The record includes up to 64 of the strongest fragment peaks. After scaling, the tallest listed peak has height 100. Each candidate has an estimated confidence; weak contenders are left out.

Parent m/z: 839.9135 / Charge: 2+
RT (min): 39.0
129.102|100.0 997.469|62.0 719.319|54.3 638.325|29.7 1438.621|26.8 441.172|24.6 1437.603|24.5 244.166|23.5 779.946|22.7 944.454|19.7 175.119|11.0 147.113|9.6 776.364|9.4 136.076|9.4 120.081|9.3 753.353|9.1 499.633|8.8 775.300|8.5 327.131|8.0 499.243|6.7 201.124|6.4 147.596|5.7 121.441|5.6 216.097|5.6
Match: KIPDNNPFDATAGYR
Certainty: 0.90
Mods: none; Error: +0.8 ppm; Matched intensity: 45%; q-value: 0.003; Taxon: Mus musculus; Neutral mass: 1677.812 Da
Peak identities: y1 at 175.12; y6 at 638.33; y7 at 753.35; y9 at 997.47; y9++ at 499.24; y13++ at 719.32; internal PDN at 327.13; internal PDNN at 441.17; immonium F at 120.08; immonium Y at 136.08

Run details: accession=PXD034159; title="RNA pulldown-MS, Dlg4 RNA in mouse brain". Organism of origin: Mus musculus. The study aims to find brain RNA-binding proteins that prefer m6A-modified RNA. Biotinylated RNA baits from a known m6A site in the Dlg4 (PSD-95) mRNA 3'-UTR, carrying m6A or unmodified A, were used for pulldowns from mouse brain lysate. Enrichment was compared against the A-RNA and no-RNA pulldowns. Experimental condition: material: brain lysate; extract: RNA pulldown eluate (biotin elution). The proteins underwent trypsin digestion. What were the spectra measured on? Q Exactive HF.